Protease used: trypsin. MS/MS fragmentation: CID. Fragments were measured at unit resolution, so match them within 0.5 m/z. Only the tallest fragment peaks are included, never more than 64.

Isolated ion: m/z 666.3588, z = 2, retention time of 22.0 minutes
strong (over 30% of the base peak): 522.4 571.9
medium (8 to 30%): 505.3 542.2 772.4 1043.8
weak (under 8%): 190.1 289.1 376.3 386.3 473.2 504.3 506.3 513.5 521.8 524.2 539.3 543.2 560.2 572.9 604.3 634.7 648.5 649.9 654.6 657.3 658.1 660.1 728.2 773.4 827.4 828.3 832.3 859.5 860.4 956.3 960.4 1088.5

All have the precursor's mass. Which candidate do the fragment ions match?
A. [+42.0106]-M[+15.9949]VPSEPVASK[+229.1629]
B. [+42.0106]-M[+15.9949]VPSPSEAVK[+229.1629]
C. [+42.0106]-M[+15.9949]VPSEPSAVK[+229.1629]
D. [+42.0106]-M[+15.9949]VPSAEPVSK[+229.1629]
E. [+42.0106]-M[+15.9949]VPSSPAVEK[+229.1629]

Candidate E: [+42.0106]-M[+15.9949]VPSSPAVEK[+229.1629]. Compare the matched b and y ions: 10 for A, 11 for B, 10 for C, 10 for D and 17 for E.

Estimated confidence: near certain, 99%
Ions assigned:
- 522.4: y(8)++
- 571.9: y(9)++
- 772.4: y(5)+
- 1043.8: y(8)+
- 505.3: y(2)+
- 542.2: b(5)-H2O+
- 827.4: b(8)+
- 657.3: b(6)+
- 376.3: y(1)+
- 773.4: y(5)+ isotope
- 859.5: y(6)+
- 289.1: b(2)+
- 560.2: b(5)+
- 604.3: y(3)+
- 658.1: b(6)+ isotope
- 956.3: b(9)+
- 473.2: b(4)+
- 386.3: b(3)+
- 506.3: y(2)+ isotope
- 190.1: b(1)+
- 860.4: y(6)+ isotope
- 828.3: b(8)+ isotope